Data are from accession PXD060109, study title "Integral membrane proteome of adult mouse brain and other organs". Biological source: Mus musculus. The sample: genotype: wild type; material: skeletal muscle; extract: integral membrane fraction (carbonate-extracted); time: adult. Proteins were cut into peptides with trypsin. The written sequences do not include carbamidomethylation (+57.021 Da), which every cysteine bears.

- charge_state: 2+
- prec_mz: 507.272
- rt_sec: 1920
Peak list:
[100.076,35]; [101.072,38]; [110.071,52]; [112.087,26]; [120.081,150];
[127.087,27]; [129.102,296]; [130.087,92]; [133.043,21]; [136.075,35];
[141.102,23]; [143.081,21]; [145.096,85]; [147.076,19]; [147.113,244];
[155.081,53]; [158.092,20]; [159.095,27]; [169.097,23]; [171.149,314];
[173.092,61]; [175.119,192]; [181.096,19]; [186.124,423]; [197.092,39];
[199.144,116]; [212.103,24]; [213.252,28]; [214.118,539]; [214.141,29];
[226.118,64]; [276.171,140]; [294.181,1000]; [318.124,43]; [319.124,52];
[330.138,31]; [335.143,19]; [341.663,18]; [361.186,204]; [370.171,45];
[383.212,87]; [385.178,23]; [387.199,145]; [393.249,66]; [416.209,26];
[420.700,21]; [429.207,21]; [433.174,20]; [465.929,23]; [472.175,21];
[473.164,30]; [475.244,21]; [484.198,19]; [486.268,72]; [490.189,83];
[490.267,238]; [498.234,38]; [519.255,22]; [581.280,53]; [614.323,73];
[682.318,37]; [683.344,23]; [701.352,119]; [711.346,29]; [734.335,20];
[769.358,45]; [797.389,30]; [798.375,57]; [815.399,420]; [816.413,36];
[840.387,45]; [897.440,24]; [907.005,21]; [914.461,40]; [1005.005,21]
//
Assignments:
175.119 → y1 +R
387.199 → y3 +PD
486.268 → y4 +V
614.323 → y5 +Q
701.352 → y6 +S
815.399 → y7 +N
914.461 → y8 +V
199.144 → b2 +VV
158.092 → y1-NH3
370.171 → y3-NH3
683.344 → y6-H2O
797.389 → y7-H2O
798.375 → y7-NH3
897.440 → y8-NH3
171.149 → a2
330.138 → NSQ internal
429.207 → VNSQ internal
101.072 → Imm-Q
112.087 → Imm-R-NH3
Best hit: VVNSQVPDR
ID confidence: near certain, 99%
PTMs: none
Molecular formula: C42H72N14O15
Intensity explained: 27%
Cleavages seen: 7 of 8
Protein: GPI-anchor transamidase component GPAA1 (Gpaa1, Q9WTK3)
Protein's organism: Mus musculus
Residues the ladder does not order: P7-D8